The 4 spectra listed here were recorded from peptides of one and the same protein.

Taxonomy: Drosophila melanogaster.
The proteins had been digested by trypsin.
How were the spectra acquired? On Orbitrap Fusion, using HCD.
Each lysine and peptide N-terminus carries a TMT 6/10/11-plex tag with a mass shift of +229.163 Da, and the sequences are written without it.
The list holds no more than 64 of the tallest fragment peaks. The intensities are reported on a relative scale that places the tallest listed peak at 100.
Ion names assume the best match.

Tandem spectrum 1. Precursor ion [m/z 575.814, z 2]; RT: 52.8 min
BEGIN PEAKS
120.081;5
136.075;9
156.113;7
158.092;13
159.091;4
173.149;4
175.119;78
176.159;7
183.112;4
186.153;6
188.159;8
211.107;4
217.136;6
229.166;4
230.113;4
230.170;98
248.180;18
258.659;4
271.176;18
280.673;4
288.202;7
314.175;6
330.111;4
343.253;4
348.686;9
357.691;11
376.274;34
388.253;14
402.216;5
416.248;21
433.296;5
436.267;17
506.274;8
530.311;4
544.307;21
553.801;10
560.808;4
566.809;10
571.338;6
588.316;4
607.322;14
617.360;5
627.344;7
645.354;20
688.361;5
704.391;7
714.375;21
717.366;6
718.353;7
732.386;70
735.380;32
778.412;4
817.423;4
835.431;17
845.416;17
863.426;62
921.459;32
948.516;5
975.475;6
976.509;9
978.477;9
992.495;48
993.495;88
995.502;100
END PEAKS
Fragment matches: y1 175.119 | y2 288.202 | y4 506.274 | y5 607.322 | y6 735.380 | b1 416.248 | b2 544.307 | b3 645.354 | b4 732.386 | b5 863.426 | b6 976.509 | y1-NH3 158.092 | y2-NH3 271.176 | y3-NH3 402.216 | y6-H2O 717.366 | y6-NH3 718.353 | b3-H2O 627.344 | b4-H2O 714.375 | b5-H2O 845.416 | a1 388.253 | a3 617.360 | a4 704.391 | a5 835.431 | a6 948.516 | precursor-H2O(2+) 566.809 | int. QT 230.113 | imm(W) 159.091 | tag ion 230.170
Putative IDs:
* WQTSMIR [0.99]

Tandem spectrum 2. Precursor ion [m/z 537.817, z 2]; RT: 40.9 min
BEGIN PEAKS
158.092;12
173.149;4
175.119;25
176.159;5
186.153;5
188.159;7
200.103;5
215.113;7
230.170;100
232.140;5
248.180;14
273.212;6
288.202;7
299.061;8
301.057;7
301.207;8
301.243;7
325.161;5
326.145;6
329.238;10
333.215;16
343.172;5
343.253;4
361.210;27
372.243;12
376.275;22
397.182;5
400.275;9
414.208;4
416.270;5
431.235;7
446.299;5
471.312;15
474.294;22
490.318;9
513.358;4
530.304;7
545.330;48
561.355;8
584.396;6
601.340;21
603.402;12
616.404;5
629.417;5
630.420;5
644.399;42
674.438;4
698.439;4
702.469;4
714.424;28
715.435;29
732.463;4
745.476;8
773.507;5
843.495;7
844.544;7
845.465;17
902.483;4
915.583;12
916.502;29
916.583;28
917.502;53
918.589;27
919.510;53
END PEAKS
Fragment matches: y1 175.119 | y2 232.140 | y4 431.235 | y5 530.304 | y6 601.340 | y7 714.424 | b1 361.210 | b2 474.294 | b3 545.330 | b4 644.399 | b5 715.435 | b6 843.495 | y1-NH3 158.092 | y2-NH3 215.113 | y3-NH3 343.172 | y4-NH3 414.208 | a1 333.215 | a2 446.299 | a4 616.404 | tag ion 230.170
Putative IDs:
* MIAVAQGR [0.99]

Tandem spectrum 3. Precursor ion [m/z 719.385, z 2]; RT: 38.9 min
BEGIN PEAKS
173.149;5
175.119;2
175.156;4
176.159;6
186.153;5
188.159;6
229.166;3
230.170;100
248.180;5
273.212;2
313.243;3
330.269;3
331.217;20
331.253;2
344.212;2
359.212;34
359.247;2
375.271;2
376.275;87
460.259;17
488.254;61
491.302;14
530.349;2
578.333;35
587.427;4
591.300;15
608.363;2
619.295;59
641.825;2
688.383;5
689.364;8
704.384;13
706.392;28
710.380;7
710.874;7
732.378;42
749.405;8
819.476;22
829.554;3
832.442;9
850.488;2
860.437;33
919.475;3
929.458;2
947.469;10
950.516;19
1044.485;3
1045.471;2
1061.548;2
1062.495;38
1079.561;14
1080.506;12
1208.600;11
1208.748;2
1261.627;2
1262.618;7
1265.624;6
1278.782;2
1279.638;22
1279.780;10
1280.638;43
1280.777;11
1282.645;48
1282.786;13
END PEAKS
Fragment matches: y1 376.275 | y2 491.302 | y3 578.333 | y4 706.392 | y5 819.476 | y6 950.516 | y7 1079.561 | b1 359.212 | b2 488.254 | b3 619.295 | b4 732.378 | b5 860.437 | b6 947.469 | b7 1062.495 | y1-NH3 359.247 | y4-H2O 688.383 | y4-NH3 689.364 | y7-H2O 1061.548 | b6-H2O 929.458 | b7-H2O 1044.485 | b7-NH3 1045.471 | a1 331.217 | a2 460.259 | a3 591.300 | a4 704.384 | a5 832.442 | a6 919.475 | precursor-H2O(2+) 710.380 | precursor-NH3(2+) 710.874 | tag ion 230.170
Putative IDs:
* EEMLQSDK [0.99]

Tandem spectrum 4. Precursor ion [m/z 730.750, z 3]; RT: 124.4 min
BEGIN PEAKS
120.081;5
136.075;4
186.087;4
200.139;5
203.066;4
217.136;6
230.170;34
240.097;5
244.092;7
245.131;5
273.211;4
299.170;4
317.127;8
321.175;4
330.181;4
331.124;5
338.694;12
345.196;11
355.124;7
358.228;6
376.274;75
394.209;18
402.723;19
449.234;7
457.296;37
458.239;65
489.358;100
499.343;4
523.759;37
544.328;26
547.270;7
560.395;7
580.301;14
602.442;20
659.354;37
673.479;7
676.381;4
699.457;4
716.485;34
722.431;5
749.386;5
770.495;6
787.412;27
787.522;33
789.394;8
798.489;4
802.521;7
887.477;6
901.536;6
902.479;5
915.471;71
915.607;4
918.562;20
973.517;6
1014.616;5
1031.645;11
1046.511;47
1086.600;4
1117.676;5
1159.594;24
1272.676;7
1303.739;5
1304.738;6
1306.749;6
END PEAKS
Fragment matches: y1 376.274 | y2 489.358 | y3 602.442 | y4 716.485 | y5 787.522 | y6 918.562 | y7 1031.645 | b2 358.228 | b3 457.296 | b4 544.328 | b5 659.354 | b6 787.412 | b7 915.471 | b8 1046.511 | b9 1159.594 | b10 1272.676 | y4-NH3 699.457 | y5-NH3 770.495 | y6-NH3 901.536 | y7-NH3 1014.616 | a1 273.211 | a7 887.477 | int. AN 186.087 | int. SD 203.066 | int. ML-CO 217.136 | int. DQ 244.092 | int. ML 245.131 | int. ANI 299.170 | int. MAN 317.127 | int. SDQ 331.124 | tag ion 230.170
Putative IDs:
* AGVSDQQMLLMANIIK [0.99]

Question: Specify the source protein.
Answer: Protein purity of essence (poe, Q9VLT5).